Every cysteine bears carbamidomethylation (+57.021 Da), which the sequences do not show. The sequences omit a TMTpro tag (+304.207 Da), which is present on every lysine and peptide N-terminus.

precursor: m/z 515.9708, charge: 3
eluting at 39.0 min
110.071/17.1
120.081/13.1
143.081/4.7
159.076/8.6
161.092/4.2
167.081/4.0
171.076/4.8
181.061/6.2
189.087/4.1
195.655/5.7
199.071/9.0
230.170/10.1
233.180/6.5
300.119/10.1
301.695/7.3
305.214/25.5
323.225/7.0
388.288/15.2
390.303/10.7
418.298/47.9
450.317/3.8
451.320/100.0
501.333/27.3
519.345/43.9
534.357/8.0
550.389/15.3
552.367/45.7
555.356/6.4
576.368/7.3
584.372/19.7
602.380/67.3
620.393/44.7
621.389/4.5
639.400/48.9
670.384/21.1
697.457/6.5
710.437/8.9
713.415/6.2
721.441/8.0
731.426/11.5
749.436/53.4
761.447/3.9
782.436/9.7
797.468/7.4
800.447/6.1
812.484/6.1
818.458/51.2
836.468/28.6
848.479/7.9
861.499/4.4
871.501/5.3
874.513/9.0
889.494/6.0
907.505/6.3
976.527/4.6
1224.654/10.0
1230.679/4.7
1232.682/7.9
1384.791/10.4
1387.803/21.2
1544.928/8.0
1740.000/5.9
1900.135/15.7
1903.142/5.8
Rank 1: ITTESASTK (prob. 99%)
Precursor mass error: -0.1 ppm; Cleavages seen: 8 of 8; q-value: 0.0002; Order taken from the database: none
Matched peaks:
110.071/17.1 "?"
120.081/13.1 "?"
143.081/4.7 "?"
159.076/8.6 "internal SA"
161.092/4.2 "internal ST-CO"
167.081/4.0 "?"
171.076/4.8 "internal ST-H2O"
181.061/6.2 "?"
189.087/4.1 "internal ST"
195.655/5.7 "?"
199.071/9.0 "?"
230.170/10.1 "?"
233.180/6.5 "?"
300.119/10.1 "?"
301.695/7.3 "?"
305.214/25.5 "tag ion"
323.225/7.0 "?"
388.288/15.2 "?"
390.303/10.7 "a1+"
418.298/47.9 "b1+"
450.317/3.8 "?"
451.320/100.0 "y1+"
501.333/27.3 "b2-H2O+"
519.345/43.9 "b2+"
534.357/8.0 "y2-H2O+"
550.389/15.3 "?"
552.367/45.7 "y2+"
555.356/6.4 "?"
576.368/7.3 "?"
584.372/19.7 "?"
602.380/67.3 "b3-H2O+"
620.393/44.7 "b3+"
621.389/4.5 "y3-H2O+"
639.400/48.9 "y3+"
670.384/21.1 "?"
697.457/6.5 "?"
710.437/8.9 "y4+"
713.415/6.2 "?"
721.441/8.0 "a4+"
731.426/11.5 "b4-H2O+"
749.436/53.4 "b4+"
761.447/3.9 "?"
782.436/9.7 "?"
797.468/7.4 "y5+"
800.447/6.1 "?"
812.484/6.1 "?"
818.458/51.2 "b5-H2O+"
836.468/28.6 "b5+"
848.479/7.9 "?"
861.499/4.4 "?"
871.501/5.3 "?"
874.513/9.0 "?"
889.494/6.0 "b6-H2O+"
907.505/6.3 "b6+"
976.527/4.6 "b7-H2O+"
1224.654/10.0 "?"
1230.679/4.7 "?"
1232.682/7.9 "?"
1384.791/10.4 "?"
1387.803/21.2 "?"
1544.928/8.0 "?"
1740.000/5.9 "?"
1900.135/15.7 "?"
1903.142/5.8 "?"

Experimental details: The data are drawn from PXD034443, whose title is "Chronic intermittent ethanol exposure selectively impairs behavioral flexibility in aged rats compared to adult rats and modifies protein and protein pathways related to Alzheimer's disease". Derived from Rattus norvegicus. The sample: material: hippocampus; time: aged (70 weeks old at start); tmt mix: ethanol gavage and water gavage rats; fraction: 4. Proteins were subjected to digestion with trypsin. The instrument was Q Exactive HF.